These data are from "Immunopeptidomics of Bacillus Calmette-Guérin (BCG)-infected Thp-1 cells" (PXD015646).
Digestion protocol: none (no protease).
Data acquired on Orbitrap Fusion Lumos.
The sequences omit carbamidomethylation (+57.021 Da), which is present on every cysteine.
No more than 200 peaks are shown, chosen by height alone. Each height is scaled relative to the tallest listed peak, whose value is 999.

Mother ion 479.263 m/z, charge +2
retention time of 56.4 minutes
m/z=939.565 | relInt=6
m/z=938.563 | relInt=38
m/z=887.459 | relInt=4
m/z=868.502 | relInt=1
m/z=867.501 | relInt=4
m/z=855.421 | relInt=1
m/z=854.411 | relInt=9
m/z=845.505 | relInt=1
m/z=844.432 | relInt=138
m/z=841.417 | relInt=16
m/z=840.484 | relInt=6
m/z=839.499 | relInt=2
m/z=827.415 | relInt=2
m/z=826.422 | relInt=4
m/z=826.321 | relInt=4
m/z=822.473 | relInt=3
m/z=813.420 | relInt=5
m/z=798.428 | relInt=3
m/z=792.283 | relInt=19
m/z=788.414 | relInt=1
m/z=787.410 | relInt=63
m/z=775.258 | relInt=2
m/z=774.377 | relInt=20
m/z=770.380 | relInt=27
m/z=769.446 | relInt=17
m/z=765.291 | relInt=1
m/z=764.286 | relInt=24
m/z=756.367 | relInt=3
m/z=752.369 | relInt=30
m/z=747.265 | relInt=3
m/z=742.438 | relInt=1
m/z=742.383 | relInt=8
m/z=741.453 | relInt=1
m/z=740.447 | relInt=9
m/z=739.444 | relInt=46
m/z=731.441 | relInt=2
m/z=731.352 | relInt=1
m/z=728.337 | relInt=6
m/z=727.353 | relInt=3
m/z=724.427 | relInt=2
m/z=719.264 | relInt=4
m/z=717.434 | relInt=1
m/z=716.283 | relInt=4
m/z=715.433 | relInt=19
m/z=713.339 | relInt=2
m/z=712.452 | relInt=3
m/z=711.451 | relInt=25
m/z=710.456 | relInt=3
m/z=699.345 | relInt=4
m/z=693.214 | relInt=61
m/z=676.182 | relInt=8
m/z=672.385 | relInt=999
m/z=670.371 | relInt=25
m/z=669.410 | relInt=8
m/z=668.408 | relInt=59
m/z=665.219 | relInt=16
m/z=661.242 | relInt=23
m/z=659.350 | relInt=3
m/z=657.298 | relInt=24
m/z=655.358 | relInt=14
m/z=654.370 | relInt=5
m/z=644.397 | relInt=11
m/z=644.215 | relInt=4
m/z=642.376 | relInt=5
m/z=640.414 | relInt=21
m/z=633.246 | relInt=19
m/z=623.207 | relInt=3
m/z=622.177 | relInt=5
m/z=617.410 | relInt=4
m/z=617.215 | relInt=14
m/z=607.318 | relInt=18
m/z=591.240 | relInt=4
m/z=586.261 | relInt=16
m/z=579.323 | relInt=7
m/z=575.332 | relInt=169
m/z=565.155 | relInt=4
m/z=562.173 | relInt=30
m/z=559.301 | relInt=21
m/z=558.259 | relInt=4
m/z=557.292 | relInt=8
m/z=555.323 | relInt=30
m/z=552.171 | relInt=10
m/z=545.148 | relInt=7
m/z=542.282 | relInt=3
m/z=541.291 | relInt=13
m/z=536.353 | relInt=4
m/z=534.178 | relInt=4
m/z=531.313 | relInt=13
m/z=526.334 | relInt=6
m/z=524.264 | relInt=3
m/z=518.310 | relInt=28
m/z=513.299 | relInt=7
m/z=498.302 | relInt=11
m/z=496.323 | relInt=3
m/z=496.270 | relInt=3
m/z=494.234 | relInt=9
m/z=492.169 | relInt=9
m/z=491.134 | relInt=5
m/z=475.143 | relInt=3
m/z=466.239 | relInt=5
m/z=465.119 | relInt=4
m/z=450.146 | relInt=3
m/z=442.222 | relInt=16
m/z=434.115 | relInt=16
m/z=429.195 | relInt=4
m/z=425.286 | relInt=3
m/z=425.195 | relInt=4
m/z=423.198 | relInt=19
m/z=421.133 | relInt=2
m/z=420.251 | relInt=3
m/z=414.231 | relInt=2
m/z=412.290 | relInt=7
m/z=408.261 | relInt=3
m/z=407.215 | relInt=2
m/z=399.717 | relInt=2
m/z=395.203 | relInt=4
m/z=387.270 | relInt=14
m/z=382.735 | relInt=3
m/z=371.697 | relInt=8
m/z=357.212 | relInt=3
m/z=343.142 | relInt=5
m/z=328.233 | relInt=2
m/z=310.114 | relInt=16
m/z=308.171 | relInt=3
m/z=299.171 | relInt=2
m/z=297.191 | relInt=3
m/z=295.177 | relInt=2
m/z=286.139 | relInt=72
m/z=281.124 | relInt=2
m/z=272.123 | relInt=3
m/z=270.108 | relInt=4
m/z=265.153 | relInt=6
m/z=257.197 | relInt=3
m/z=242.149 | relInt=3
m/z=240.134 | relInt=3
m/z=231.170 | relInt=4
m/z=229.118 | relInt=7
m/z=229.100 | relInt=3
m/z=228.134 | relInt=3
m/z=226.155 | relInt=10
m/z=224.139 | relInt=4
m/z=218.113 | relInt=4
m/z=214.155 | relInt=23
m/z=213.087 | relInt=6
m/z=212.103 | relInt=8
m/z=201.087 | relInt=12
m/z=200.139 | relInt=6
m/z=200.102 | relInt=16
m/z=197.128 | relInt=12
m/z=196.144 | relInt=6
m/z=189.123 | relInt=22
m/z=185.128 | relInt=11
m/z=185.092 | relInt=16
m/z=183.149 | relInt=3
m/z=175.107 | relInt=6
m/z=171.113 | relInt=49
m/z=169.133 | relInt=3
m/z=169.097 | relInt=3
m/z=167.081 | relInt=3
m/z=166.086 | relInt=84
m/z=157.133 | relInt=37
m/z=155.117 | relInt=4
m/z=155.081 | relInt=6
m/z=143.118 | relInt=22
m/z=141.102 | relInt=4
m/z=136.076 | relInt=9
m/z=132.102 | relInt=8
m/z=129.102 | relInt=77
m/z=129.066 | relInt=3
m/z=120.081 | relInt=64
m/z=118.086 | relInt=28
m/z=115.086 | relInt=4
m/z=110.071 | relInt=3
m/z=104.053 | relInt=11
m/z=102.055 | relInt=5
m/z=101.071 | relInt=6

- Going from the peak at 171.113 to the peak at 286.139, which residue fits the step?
  The residue mass of aspartate (D) is 115.027, which matches the gap of 115.026.

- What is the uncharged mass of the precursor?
  With 1.00728 as the proton mass, (m/z − 1.00728) × 2 = 956.511 Da.

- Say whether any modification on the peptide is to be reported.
  No modifications to list.

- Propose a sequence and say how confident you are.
  1. LGDPGMRVL - 99%

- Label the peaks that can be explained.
  672.385 = y6 | 575.332 = y5 | 844.432 = y8 | 286.139 = b3 | 787.410 = y7 | 171.113 = b2 | 518.310 = y4 | 770.380 = y7-NH3 | 143.118 = a2 | 442.222 = internal-PGMR | 185.092 = internal-DP-CO | 655.358 = y6-NH3 | 387.270 = y3 | 541.291 = internal-PGMRV | 104.053 = imm. M | 132.102 = y1 | 213.087 = internal-DP | 155.081 = internal-PG | 826.422 = b8 | 270.108 = internal-GDP | 231.170 = y2 | 798.428 = a8 | 727.353 = b7 | 788.414 = y7 isotope

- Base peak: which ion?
  The peak at m/z 672.385 comes from y6, that is, the last 6 residues (PGMRVL), charge 1+.